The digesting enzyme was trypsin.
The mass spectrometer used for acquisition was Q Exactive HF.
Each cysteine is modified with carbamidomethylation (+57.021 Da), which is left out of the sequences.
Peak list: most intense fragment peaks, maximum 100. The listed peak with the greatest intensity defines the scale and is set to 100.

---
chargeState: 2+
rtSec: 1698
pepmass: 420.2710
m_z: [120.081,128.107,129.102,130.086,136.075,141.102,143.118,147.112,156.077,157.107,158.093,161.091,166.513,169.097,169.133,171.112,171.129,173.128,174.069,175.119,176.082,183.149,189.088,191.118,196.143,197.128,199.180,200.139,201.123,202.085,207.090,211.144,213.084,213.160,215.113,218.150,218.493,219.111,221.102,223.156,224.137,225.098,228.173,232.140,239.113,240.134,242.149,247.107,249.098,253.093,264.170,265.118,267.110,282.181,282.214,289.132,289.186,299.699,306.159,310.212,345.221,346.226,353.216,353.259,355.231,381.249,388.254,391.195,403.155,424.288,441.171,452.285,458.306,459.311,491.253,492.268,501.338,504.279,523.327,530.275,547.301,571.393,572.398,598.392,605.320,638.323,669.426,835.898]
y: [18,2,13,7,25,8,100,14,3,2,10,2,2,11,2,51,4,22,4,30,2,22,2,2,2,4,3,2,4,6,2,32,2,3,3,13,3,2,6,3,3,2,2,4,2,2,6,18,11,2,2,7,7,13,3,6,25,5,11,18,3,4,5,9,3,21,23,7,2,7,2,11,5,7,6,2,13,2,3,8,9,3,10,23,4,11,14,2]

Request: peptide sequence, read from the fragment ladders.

Precursor record: m/z 420.2710 | charge 2+ | neutral mass 838.527 Da.

For the y series, read from the C-terminus and start from water plus a proton (19.018):
y1 147.112: +128.094 = K
y2 218.150: +71.038 = A
y3 289.186: +71.036 = A
y4 388.254: +99.068 = V
y5 501.338: +113.084 = L/I
y6 598.392: +97.054 = P
y7 669.426: +71.034 = A
End of the y ladder to MH+: 170.11 = a gap that may be A + V, or G + L/I (this step gives no order)

b ions: N-terminus first, starting mass one proton (1.007):
b2 171.112: +170.105 = a gap that may be A + V, or G + L/I (this step gives no order)
b3 242.149: +71.037 = A
b5 452.285: +210.136 = a gap that may be L/I + P (this step gives no order)

Combined: <170.105>APLVAAK. These steps give only the mass of each gap. Mass does not tell L from I, so L stands for either.

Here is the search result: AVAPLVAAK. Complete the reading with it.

170.105: AV, 170.106 by calculation
Its calculated mass is 838.528 Da, and the precursor gives 838.527.

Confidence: secure
Peak assignments: a2 (143.118), b2 (171.112), y3 (289.186), y4 (388.254), y6 (598.392), VAPL internal (381.249), PLV internal (310.212), y7 (669.426), y1 (147.112), APL internal (282.181), y5 (501.338), y2 (218.150), y1-18 (129.102), b5 (452.285), y1-17 (130.086), a5 (424.288), b3 (242.149), y6(2+) (299.699), y2-17 (201.123), LVAA internal (355.231), b3-18 (224.137), y2-18 (200.139)